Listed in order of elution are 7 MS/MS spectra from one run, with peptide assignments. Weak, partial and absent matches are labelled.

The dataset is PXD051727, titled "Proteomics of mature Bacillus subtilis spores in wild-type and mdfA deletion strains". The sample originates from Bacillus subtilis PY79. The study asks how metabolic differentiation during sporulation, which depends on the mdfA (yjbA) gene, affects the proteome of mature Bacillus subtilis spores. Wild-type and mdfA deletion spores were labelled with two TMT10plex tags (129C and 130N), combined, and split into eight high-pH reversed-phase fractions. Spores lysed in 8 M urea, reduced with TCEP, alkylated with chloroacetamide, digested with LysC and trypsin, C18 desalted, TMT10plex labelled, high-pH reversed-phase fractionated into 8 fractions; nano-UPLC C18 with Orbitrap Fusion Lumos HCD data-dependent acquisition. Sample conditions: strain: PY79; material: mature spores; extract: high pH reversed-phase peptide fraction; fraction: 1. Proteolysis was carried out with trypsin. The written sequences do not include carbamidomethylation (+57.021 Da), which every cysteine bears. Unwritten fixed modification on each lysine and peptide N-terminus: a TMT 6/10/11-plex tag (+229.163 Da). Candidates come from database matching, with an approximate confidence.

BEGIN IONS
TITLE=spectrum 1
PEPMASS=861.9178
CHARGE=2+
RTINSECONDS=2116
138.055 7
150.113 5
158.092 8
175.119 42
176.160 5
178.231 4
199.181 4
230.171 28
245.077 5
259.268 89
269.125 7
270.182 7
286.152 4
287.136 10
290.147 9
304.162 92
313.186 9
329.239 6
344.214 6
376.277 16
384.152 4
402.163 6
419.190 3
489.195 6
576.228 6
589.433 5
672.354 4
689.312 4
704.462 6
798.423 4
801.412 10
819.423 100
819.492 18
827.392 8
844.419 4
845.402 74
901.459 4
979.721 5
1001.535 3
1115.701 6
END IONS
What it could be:
1. NVNDTQVMVSDDR isolated at M+1 0.70
Precursor neutral mass: 1721.821 Da (M+1 peak)
Annotated peaks: y(1)-NH3 at 158.092, y(1) at 175.119, whole tag at 230.171, y(2) at 290.147, b(1) at 344.214, b(4) at 672.354, b(6) at 901.459

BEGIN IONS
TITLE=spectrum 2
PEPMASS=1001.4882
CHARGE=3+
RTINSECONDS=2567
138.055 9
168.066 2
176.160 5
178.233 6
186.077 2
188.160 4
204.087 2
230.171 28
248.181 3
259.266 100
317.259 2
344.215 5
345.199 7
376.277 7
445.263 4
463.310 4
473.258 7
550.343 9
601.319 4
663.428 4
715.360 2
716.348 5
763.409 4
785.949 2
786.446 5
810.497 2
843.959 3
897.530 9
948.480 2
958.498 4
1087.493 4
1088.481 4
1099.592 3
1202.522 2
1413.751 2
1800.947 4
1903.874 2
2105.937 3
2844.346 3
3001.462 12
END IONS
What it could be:
1. NEQNQEDN(deam)NDKDSN(deam)SFISSK 0.75
2. NEQN(deam)QEDNNDKDSN(deam)SFISSK 0.20
Taxon: Bacillus subtilis
Precursor neutral mass: 3001.443 Da
Annotated peaks, assuming the first: whole tag at 230.171, b(1) at 344.215, y(1) at 376.277, a(2) at 445.263, y(2) at 463.310, b(2) at 473.258, y(3) at 550.343, b(3) at 601.319, y(4) at 663.428, b(4) at 715.360, y(10)++ at 786.446, y(5) at 810.497, y(11)++ at 843.959, y(6) at 897.530, y(13)++ at 958.498, b(7) at 1087.493, b(15)-NH3++ at 1088.481, y(8) at 1099.592, b(8) at 1202.522, y(12) at 1800.947, b(12) at 1903.874, b(14) at 2105.937

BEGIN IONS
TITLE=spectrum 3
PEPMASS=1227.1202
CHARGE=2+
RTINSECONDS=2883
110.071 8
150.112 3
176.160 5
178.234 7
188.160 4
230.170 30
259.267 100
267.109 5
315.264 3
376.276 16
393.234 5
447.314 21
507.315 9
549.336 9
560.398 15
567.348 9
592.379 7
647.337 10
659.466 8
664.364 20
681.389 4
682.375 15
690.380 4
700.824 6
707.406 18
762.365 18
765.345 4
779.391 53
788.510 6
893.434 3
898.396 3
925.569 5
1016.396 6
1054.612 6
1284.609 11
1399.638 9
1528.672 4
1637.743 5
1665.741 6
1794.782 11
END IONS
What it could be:
1. YRDN(deam)NYLDDEHEVIAK 0.99
Monoisotopic mass: 2452.2276 Da
Taxon: Bacillus subtilis
Precursor neutral mass: 2452.226 Da
Annotated peaks: Imm-H at 110.071, whole tag at 230.170, int(EH) at 267.109, y(1) at 376.276, b(1) at 393.234, y(2) at 447.314, b(2) at 549.336, y(3) at 560.398, b(3)-NH3 at 647.337, y(4) at 659.466, b(3) at 664.364, y(10)-H2O++ at 690.380, b(4)-NH3 at 762.365, b(4) at 779.391, y(5) at 788.510, b(5) at 893.434, y(6) at 925.569, y(7) at 1054.612, b(8) at 1284.609, b(9) at 1399.638, b(10) at 1528.672, a(11) at 1637.743, b(11) at 1665.741, b(12) at 1794.782

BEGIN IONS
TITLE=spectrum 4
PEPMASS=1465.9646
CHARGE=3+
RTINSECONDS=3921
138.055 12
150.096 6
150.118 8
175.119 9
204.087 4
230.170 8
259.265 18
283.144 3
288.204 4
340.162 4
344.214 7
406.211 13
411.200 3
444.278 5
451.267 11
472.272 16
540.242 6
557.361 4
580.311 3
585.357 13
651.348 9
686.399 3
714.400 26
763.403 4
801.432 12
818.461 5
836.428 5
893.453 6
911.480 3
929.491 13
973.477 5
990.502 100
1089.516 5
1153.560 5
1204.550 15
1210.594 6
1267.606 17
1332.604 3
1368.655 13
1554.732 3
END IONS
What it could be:
1. NQLESQCDQSNDN(deam)GEM(ox)GAYFGYSGQTGGYPGGQAEYLR isolated at M+1 0.40
2. NQLESQCDQSNDNGEM(ox)GAYFGYSGQTGGYPGGQAEYLR isolated at M+2 0.35
3. NQLESQCDQSNDNGEM(ox)GAYFGYSGQ(deam)TGGYPGGQAEYLR isolated at M+1 0.10
4. NQLESQCDQSN(deam)DNGEM(ox)GAYFGYSGQTGGYPGGQAEYLR isolated at M+1 0.05
Taxon: Bacillus subtilis
Precursor neutral mass: 4394.872 Da (M+1 peak)
Annotated peaks, assuming the first: y(1) at 175.119, whole tag at 230.170, y(2) at 288.204, int(PGGQ) at 340.162, b(1) at 344.214, int(PGGQA) at 411.200, a(2) at 444.278, y(3) at 451.267, b(2) at 472.272, int(PGGQAE) at 540.242, a(3) at 557.361, y(4) at 580.311, b(3) at 585.357, y(5) at 651.348, b(4) at 714.400, b(5) at 801.432, y(7) at 836.428, y(8) at 893.453, b(6)-H2O at 911.480, b(6) at 929.491, y(9)-NH3 at 973.477, y(9) at 990.502, b(7) at 1089.516, y(10) at 1153.560, b(8) at 1204.550, y(11) at 1210.594, y(12) at 1267.606, b(9) at 1332.604, y(13) at 1368.655

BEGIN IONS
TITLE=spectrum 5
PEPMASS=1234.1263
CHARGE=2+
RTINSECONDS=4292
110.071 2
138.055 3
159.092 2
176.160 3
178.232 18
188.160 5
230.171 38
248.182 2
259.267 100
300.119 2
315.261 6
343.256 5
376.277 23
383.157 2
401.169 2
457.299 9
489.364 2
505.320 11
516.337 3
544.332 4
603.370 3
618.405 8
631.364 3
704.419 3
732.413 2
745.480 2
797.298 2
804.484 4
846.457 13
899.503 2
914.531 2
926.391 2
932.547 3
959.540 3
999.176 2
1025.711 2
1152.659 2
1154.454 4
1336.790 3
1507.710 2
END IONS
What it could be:
1. LNSSTNLTEDDDQWLEK isolated at M+1 0.99
Monoisotopic mass: 2465.2328 Da
Taxon: Bacillus subtilis
Precursor neutral mass: 2466.238 Da (M+1 peak)
Annotated peaks: Imm-W at 159.092, whole tag at 230.171, a(1) at 315.261, b(1) at 343.256, y(1) at 376.277, b(2) at 457.299, y(2) at 505.320, a(3) at 516.337, b(3) at 544.332, a(4) at 603.370, y(3) at 618.405, b(4) at 631.364, a(5) at 704.419, b(5) at 732.413, y(4) at 804.484, b(6) at 846.457, y(5)-H2O at 914.531, y(5) at 932.547, b(7) at 959.540, y(10) at 1507.710

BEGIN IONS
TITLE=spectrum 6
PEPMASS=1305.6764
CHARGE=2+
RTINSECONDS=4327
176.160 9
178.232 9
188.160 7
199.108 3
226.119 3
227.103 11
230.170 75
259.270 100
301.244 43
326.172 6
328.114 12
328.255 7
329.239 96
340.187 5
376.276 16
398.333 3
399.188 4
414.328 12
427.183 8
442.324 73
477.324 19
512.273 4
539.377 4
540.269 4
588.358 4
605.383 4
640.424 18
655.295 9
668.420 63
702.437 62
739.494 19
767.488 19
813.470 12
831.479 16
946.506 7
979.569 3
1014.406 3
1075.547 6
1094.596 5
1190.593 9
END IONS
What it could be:
1. VLPEVPN(deam)DVIDNEDEPQTK 0.85
Monoisotopic mass: 2609.3478 Da
Taxon: Bacillus subtilis
Precursor neutral mass: 2609.338 Da
Annotated peaks: int(PE-CO) at 199.108, int(PQ) at 226.119, int(PE) at 227.103, whole tag at 230.170, a(1) at 301.244, int(PEV) at 326.172, int(PN(deam)D) at 328.114, b(1) at 329.239, int(LPE) at 340.187, y(1) at 376.276, a(2) at 414.328, int(VPN(deam)D) at 427.183, b(2) at 442.324, y(2) at 477.324, b(3) at 539.377, int(PN(deam)DVI) at 540.269, y(3)-NH3 at 588.358, y(3) at 605.383, a(4) at 640.424, int(PN(deam)DVID) at 655.295, b(4) at 668.420, y(4) at 702.437, a(5) at 739.494, b(5) at 767.488, y(5)-H2O at 813.470, y(5) at 831.479, y(6) at 946.506, b(7) at 979.569, y(7) at 1075.547, b(8) at 1094.596

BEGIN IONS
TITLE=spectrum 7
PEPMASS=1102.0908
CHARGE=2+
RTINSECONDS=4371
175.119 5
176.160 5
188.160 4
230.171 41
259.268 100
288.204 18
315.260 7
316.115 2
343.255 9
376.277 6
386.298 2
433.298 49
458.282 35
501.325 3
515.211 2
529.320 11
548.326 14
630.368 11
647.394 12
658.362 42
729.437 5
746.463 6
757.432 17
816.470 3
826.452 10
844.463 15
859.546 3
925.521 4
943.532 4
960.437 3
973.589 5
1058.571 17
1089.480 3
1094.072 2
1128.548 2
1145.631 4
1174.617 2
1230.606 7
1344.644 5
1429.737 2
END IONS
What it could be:
1. LDAEVSVDGN(deam)NLVVN(deam)GK 0.98
Monoisotopic mass: 2202.1785 Da
Taxon: Bacillus subtilis
Precursor neutral mass: 2202.167 Da
Annotated peaks: whole tag at 230.171, a(1) at 315.260, int(DAE) at 316.115, b(1) at 343.255, y(1) at 376.277, y(2) at 433.298, b(2) at 458.282, a(3) at 501.325, b(3) at 529.320, y(3) at 548.326, y(4)-NH3 at 630.368, y(4) at 647.394, b(4) at 658.362, y(5)-NH3 at 729.437, y(5) at 746.463, b(5) at 757.432, a(6) at 816.470, b(6)-H2O at 826.452, b(6) at 844.463, y(6) at 859.546, b(7)-H2O at 925.521, b(7) at 943.532, y(7) at 973.589, y(9) at 1145.631, b(10) at 1230.606, b(11) at 1344.644, y(12)-NH3 at 1429.737